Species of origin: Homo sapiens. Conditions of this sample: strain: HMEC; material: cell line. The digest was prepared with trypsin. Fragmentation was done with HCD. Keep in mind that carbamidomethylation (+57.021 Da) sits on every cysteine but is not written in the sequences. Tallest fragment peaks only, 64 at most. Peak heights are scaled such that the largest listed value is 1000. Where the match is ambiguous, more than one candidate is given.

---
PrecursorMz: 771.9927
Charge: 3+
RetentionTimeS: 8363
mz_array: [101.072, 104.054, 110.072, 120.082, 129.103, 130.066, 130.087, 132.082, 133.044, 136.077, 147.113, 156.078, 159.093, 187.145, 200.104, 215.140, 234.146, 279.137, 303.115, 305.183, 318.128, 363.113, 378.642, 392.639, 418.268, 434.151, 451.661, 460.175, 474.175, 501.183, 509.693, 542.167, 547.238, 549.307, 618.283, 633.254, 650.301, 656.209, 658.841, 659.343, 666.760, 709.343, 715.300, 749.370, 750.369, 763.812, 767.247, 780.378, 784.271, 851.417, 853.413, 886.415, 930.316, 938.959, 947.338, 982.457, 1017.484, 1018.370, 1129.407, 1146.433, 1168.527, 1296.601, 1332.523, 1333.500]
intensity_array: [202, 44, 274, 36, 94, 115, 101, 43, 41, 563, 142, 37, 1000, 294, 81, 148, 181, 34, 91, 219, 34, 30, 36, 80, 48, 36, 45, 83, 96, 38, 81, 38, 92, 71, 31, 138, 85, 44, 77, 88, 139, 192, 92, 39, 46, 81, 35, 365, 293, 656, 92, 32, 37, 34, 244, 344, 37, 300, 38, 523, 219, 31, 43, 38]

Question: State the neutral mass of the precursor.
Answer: That works out to 2312.956 Da: (m/z − 1.00728) × 3.

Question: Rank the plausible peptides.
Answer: CDHENQYAQWMAACMLASK, 99%

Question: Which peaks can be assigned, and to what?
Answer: 159.093 is imm. W, 851.417 is y8, 136.077 is imm. Y, 1146.433 is b9, 780.378 is y7, 982.457 is y9, 1018.370 is b8, 784.271 is b6, 110.072 is imm. H, 947.338 is b7, 1168.527 is y10, 305.183 is y3, 101.072 is imm. Q, 709.343 is y6, 234.146 is y2, 147.113 is y1, 666.760 is b10 2+, 130.087 is y1-NH3, 474.175 is b7 2+, 129.103 is y1-H2O, 303.115 is internal AAC, 509.693 is b8 2+, 200.104 is internal AQ, 392.639 is b6 2+, 549.307 is y5, 418.268 is y4, 104.054 is imm. M, 656.209 is b5, 1332.523 is b10, 133.044 is a1, 501.183 is b8-NH3 2+, 1129.407 is b9-NH3, 542.167 is b4, 930.316 is b7-NH3, 434.151 is internal MAAC, 767.247 is b6-NH3, 318.128 is internal WM, 1296.601 is y11

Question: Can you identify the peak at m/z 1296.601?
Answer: The peak at m/z 1296.601 is assigned to y11, which represents the last 11 residues (QWMAACMLASK), charge 1+.

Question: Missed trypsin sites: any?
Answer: Zero.